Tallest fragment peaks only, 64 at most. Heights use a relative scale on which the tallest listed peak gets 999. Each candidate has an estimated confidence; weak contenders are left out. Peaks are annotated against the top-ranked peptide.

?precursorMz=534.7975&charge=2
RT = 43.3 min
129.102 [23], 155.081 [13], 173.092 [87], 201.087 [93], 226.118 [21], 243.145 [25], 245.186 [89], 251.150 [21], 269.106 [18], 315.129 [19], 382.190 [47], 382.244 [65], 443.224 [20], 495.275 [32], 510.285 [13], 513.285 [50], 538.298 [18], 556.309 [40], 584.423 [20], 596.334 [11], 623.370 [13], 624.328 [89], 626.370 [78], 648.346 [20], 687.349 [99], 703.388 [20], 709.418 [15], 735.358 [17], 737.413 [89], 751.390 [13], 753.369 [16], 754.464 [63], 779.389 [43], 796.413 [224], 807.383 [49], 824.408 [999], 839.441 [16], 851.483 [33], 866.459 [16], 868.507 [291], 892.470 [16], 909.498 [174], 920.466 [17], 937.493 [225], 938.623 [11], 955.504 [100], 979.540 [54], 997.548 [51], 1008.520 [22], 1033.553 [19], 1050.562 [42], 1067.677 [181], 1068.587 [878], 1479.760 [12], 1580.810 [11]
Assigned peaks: 173.092 -> a2, 201.087 -> b2, 243.145 -> int(NK), 245.186 -> y2, 251.150 -> int(HI), 269.106 -> int(MH), 315.129 -> b3, 382.190 -> int(LMH), 382.244 -> y3, 443.224 -> b4, 495.275 -> y4-H2O, 510.285 -> int(KLMH), 513.285 -> y4, 538.298 -> b5-H2O, 556.309 -> b5, 626.370 -> y5, 687.349 -> b6, 754.464 -> y6, 796.413 -> a7, 807.383 -> b7-NH3, 824.408 -> b7, 851.483 -> y7-NH3, 868.507 -> y7, 909.498 -> a8, 920.466 -> b8-NH3, 937.493 -> b8, 979.540 -> y8-H2O, 997.548 -> y8, 1068.587 -> parent
Proposed peptides: {"AENKLMHIL": "confident"}
Mods: none
Explained intensity: 82%
Bond coverage: 8 of 8
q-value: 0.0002
Protein match: Breast cancer type 2 susceptibility protein (BRCA2, P51587)
Protein positions: 3176-3184
Protein's organism: Homo sapiens

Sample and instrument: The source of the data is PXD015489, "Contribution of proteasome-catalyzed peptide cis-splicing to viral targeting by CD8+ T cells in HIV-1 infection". The sample was sourced from Homo sapiens. Enzyme: none (no digestion step). The instrument in this experiment was Orbitrap Fusion Lumos.